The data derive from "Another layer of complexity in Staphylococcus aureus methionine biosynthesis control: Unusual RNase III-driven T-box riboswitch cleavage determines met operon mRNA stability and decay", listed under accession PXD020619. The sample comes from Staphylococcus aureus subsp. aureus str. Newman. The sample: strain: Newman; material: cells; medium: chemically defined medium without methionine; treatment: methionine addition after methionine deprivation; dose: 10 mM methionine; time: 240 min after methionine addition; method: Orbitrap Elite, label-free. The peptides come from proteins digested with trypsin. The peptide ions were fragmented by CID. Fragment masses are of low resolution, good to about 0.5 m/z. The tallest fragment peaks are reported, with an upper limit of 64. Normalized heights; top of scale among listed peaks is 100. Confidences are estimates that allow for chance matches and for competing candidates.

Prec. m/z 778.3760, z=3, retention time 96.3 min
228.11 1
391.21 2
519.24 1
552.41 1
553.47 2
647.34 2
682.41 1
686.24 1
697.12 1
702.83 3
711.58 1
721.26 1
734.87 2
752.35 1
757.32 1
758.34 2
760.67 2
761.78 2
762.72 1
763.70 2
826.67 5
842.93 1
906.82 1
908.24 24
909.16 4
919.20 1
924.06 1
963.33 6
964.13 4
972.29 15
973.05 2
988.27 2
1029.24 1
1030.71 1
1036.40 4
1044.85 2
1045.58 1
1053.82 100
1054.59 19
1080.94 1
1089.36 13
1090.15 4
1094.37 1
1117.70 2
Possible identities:
* (cam)-VAYQYETQYNLHDVYEKL [moderate]
Fragment matches: y10^2 at 647.34; y12^2 at 761.78; y13^2 at 826.67; y14^2 at 908.24; y15^2 at 972.29; y16^2 at 1053.82; y17^2 at 1089.36